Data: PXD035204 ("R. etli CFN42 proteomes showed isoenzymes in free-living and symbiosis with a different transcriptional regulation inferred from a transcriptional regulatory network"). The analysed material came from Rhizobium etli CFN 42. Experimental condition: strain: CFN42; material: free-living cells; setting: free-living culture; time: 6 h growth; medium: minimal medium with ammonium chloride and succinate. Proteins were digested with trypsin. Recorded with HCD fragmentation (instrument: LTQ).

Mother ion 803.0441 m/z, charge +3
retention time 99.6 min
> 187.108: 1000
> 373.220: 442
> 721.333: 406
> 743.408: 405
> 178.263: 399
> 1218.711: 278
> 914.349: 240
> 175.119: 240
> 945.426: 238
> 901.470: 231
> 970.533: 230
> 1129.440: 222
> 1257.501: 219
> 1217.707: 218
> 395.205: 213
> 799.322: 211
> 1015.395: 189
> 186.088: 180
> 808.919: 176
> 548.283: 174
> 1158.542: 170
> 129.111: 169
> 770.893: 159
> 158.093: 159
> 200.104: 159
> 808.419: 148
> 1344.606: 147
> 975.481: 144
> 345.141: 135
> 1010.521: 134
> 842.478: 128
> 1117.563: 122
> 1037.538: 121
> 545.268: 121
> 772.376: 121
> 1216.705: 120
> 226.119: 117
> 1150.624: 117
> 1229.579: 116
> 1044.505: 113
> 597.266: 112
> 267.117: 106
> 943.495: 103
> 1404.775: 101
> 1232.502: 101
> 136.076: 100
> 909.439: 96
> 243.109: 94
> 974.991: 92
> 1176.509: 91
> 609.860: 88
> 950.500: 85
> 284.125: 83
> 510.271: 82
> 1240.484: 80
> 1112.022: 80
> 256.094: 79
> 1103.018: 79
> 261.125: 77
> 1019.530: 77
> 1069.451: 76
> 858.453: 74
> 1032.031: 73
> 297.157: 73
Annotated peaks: 136.076: Imm-Y, 158.093: a2, 175.119: y1, 186.088: b2, 200.104: int(AGA), 243.109: b3, 395.205: y3, 510.271: b6-H2O, 597.266: y5, 799.322: y7, 914.349: y8, 1015.395: y9, 1019.530: b11-H2O, 1037.538: b11, 1103.018: y22-NH3++, 1129.440: y10, 1150.624: b12, 1240.484: y12-NH3, 1257.501: y12
Interpretation: NAGATLTHISAIGANTDSDSDYGR, high
PTMs: none
Error: +2.4 ppm
Cleavages seen: 11 of 23
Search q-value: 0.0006
Protein match: Probable NADH dehydrogenase/NADH dehydrogenase (Ubiquinone) protein (RHE_CH00312, Q2KDF2)
Species: Rhizobium etli
Stretches of unproven order: N1-A2, A4-A11, G13-A14, S18-D19, S20-D21, Y22-G23